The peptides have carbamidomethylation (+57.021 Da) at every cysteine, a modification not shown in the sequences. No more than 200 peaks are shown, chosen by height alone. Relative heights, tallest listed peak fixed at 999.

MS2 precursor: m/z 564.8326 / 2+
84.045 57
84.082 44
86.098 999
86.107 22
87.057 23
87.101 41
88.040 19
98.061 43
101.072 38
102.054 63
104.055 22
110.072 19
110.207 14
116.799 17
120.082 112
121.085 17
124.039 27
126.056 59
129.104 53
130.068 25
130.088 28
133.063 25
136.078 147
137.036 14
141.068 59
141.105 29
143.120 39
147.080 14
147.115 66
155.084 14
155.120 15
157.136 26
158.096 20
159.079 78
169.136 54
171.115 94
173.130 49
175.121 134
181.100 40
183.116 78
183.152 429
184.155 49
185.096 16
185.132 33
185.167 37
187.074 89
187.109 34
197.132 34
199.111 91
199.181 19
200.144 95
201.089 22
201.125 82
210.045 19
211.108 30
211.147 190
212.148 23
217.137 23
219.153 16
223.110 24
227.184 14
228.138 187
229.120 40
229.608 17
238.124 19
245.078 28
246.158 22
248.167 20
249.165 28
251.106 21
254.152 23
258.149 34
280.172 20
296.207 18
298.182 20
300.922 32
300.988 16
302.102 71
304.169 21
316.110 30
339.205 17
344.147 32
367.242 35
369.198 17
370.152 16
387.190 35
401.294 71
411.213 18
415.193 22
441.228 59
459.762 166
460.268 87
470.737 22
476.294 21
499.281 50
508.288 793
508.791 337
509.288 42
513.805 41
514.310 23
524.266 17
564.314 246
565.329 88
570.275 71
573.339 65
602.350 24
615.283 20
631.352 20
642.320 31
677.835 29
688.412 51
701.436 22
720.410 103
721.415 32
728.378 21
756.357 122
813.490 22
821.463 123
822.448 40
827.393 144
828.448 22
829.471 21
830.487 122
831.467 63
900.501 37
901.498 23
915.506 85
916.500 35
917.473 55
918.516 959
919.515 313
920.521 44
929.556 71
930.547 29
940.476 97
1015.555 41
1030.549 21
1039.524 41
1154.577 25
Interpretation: LPPTFGDLLR
P(correct): 0.99
Theoretical neutral mass: 1127.6339 Da; Mass error: +14.8 ppm; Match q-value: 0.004; Protein match: Cocaine esterase (CES2, O00748); Residues: 381-390; Taxon: Homo sapiens; Precursor neutral mass: 1127.651 Da; Specificity: one end was not made by the enzyme
Assignments: 86.098 immonium L/I, 87.101 immonium L/I 13C, 88.040 immonium D, 120.082 immonium F, 121.085 immonium F 13C, 158.096 y1-NH3, 171.115 int PT-CO, 175.121 y1, 181.100 int PT-H2O, 183.152 a2, 184.155 a2 13C, 199.111 int PT, 201.125 int DL-CO, 211.147 b2, 212.148 b2 13C, 229.120 int DL, 401.294 y3, 459.762 y8^2+, 460.268 y8^2+ 13C, 499.281 y9-H2O^2+, 508.288 y9^2+, 508.791 y9^2+ 13C, 573.339 y5, 615.283 int PPTFGD, 720.410 y6, 721.415 y6 13C, 728.378 b7, 821.463 y7, 900.501 y8-H2O, 901.498 y8-H2O 13C, 918.516 y8, 919.515 y8 13C, 920.521 y8 13C2

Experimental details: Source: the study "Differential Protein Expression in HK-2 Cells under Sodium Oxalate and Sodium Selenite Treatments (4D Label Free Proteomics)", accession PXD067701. Source organism: Homo sapiens. Experimental condition: strain: HK-2; material: cells; treatment: sodium oxalate. Proteins were proteolysed with trypsin. The spectra come from Q Exactive, and fragmentation was by HCD.